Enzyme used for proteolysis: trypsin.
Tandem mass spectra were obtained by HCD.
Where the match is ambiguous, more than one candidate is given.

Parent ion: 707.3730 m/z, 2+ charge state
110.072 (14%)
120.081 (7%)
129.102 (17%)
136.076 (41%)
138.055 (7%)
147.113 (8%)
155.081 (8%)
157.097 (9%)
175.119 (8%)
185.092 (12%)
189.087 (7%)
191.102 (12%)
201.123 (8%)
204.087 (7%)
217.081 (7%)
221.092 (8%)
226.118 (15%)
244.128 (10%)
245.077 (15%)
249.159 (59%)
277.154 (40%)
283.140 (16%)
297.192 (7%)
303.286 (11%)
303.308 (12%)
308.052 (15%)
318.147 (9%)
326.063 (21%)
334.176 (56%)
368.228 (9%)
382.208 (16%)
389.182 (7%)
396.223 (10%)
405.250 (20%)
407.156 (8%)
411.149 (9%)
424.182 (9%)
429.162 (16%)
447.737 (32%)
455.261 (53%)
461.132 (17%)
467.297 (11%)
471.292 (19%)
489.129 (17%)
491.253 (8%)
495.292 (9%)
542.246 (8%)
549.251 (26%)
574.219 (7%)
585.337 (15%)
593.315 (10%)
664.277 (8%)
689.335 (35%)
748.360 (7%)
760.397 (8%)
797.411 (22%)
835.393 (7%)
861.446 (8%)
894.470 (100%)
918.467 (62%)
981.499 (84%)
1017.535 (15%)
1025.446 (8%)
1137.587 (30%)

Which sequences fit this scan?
{"LYGVSPPDNPQVK": 0.99}

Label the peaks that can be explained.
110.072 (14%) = none
120.081 (7%) = none
129.102 (17%) = y1-H2O
136.076 (41%) = Y immonium
138.055 (7%) = none
147.113 (8%) = y1
155.081 (8%) = none
157.097 (9%) = GV internal
175.119 (8%) = none
185.092 (12%) = SP internal
189.087 (7%) = none
191.102 (12%) = none
201.123 (8%) = none
204.087 (7%) = none
217.081 (7%) = none
221.092 (8%) = YG internal
226.118 (15%) = PQ internal
244.128 (10%) = GVS internal
245.077 (15%) = none
249.159 (59%) = a2
277.154 (40%) = b2
283.140 (16%) = none
297.192 (7%) = none
303.286 (11%) = none
303.308 (12%) = none
308.052 (15%) = none
318.147 (9%) = none
326.063 (21%) = none
334.176 (56%) = b3
368.228 (9%) = none
382.208 (16%) = none
389.182 (7%) = none
396.223 (10%) = none
405.250 (20%) = none
407.156 (8%) = none
411.149 (9%) = none
424.182 (9%) = PPDN internal
429.162 (16%) = none
447.737 (32%) = y8(2+)
455.261 (53%) = none
461.132 (17%) = none
467.297 (11%) = none
471.292 (19%) = y4
489.129 (17%) = none
491.253 (8%) = y9(2+)
495.292 (9%) = none
542.246 (8%) = none
549.251 (26%) = none
574.219 (7%) = none
585.337 (15%) = y5
593.315 (10%) = none
664.277 (8%) = none
689.335 (35%) = none
748.360 (7%) = none
760.397 (8%) = none
797.411 (22%) = y7
835.393 (7%) = none
861.446 (8%) = none
894.470 (100%) = y8
918.467 (62%) = none
981.499 (84%) = y9
1017.535 (15%) = none
1025.446 (8%) = none
1137.587 (30%) = y11

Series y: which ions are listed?
y1, y4, y5, y7, y8, y9 and y11.